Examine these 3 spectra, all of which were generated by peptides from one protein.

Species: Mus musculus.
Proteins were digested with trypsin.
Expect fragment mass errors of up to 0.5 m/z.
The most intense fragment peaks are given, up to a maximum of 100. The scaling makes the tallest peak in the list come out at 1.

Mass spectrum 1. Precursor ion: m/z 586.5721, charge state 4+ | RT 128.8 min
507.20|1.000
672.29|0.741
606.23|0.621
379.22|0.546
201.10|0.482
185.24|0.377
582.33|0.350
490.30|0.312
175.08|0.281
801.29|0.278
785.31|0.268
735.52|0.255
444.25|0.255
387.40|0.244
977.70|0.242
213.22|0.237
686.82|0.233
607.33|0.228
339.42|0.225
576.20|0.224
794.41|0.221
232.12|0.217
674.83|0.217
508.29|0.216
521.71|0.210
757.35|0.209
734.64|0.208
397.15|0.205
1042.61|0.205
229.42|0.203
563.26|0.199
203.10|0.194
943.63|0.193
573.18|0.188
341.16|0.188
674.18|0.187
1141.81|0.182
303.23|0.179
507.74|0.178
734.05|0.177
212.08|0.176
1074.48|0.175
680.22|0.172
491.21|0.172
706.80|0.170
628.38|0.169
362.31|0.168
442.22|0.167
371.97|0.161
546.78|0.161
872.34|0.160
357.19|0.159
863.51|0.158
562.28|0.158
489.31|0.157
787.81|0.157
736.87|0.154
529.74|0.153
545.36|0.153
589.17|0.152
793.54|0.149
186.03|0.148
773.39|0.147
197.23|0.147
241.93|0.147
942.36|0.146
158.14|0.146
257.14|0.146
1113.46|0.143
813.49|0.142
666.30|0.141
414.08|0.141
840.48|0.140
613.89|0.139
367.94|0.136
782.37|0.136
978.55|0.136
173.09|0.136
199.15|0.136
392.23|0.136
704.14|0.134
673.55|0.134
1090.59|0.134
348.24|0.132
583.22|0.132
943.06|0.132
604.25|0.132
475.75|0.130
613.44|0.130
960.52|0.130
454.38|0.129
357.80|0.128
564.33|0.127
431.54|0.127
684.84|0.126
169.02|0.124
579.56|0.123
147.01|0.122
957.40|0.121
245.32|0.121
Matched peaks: 175.08 = y1, 232.12 = y2, 379.22 = y3, 507.20 = y4, 606.23 = y5, 1090.59 = y9, 173.09 = b3^2, 444.25 = b4, 573.18 = b5, 672.29 = b6, 785.31 = b7, 582.33 = parent-H2O^4, 607.33 = y5+i
Leading candidate: TDKVEVLQQVLLDQQVQFGR 0.99

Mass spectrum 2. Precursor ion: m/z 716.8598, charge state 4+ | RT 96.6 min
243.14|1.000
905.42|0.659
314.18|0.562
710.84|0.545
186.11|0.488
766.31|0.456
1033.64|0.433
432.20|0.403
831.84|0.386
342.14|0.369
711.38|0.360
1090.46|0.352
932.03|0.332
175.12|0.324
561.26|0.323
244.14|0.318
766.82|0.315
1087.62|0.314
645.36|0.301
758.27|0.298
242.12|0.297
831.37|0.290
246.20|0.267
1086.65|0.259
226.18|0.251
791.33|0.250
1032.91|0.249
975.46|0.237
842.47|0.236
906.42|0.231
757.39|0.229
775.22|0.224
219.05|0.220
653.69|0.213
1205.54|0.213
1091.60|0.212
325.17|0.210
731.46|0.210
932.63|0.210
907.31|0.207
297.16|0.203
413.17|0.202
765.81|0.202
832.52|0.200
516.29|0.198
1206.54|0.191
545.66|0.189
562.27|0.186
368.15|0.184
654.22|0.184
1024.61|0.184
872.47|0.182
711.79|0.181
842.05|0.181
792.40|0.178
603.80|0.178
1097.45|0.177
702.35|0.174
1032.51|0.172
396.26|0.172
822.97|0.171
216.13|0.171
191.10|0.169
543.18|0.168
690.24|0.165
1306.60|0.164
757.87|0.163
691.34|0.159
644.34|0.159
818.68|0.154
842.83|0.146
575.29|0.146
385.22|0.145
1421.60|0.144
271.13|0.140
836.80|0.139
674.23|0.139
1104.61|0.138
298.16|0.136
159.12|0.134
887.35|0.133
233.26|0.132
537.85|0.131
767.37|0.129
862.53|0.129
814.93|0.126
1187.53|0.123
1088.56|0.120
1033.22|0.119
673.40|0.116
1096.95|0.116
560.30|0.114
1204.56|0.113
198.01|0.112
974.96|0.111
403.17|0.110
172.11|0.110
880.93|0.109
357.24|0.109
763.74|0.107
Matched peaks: 175.12 = y1, 246.20 = y2, 432.20 = y3, 561.26 = y4, 690.24 = y5, 791.33 = y6, 905.42 = y7, 1033.64 = y8, 1090.46 = y9, 1205.54 = y10, 1306.60 = y11, 710.84 = y12^2, 831.84 = y14^2, 880.93 = y15^2, 974.96 = y17^2, 1032.51 = y18^2, 243.14 = b3, 342.14 = b4, 413.17 = b5, 560.30 = b6, 673.40 = b7, 1104.61 = b11, 1187.53 = y10-H2O, 325.17 = b4-NH3, 314.18 = a4, 385.22 = a5, 645.36 = a7, 396.26 = y6^2 or b5-NH3, 159.12 = imm. W, 906.42 = y7+i, 1091.60 = y9+i, 1206.54 = y10+i
Leading candidate: AGNVAFLKDSTVLQNTDGKNTEEWAR 0.99

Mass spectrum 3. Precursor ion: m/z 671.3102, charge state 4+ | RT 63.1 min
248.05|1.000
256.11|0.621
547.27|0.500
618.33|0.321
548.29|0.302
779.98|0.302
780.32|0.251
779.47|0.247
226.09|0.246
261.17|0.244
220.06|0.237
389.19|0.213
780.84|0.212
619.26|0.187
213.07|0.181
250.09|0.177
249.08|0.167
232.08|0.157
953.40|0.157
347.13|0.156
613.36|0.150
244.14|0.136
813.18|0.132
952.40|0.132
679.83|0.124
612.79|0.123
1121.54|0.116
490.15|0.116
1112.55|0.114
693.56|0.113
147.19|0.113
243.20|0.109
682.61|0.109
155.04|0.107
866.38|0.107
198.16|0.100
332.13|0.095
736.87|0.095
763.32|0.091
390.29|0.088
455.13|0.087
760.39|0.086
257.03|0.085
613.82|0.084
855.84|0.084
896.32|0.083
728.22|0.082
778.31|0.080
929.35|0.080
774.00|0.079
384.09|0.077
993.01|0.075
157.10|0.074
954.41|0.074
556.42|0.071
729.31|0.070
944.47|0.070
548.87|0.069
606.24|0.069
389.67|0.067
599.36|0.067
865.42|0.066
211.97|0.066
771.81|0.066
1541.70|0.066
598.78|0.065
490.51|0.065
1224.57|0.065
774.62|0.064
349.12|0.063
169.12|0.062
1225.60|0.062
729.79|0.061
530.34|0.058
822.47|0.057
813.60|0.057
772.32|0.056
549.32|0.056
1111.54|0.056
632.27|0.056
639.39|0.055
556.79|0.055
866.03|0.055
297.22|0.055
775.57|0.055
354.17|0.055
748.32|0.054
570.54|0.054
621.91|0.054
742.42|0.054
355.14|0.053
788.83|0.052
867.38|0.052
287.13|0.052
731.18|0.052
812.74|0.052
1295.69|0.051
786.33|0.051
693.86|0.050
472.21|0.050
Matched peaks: 147.19 = y1, 261.17 = y2, 332.13 = y3, 389.19 = y4, 490.15 = y5, 547.27 = y6, 618.33 = y7, 778.31 = y8, 389.67 = y8^2, 865.42 = y9, 952.40 = y10, 1112.55 = y11, 556.79 = y11^2, 613.36 = y12^2, 728.22 = y20^3, 779.47 = y22^3, 248.05 = b2, 347.13 = b3, 953.40 = b17^2, 243.20 = y2-H2O, 244.14 = y2-NH3, 530.34 = y6-NH3, 760.39 = y8-H2O, 220.06 = a2
Leading candidate: SC[+57.0215]VPGAQKDRFPNLC[+57.0215]SSC[+57.0215]AGTGANK 0.99

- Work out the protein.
  Lactotransferrin (Ltf, P08071).

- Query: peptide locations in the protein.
  SCVPGAQKDRFPNLCSSCAGTGANK (174-198), AGNVAFLKDSTVLQNTDGKNTEEWAR (555-580), TDKVEVLQQVLLDQQVQFGR (619-638).

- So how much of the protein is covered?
  The peptides cover 71 of the 707 residues, i.e. 10%.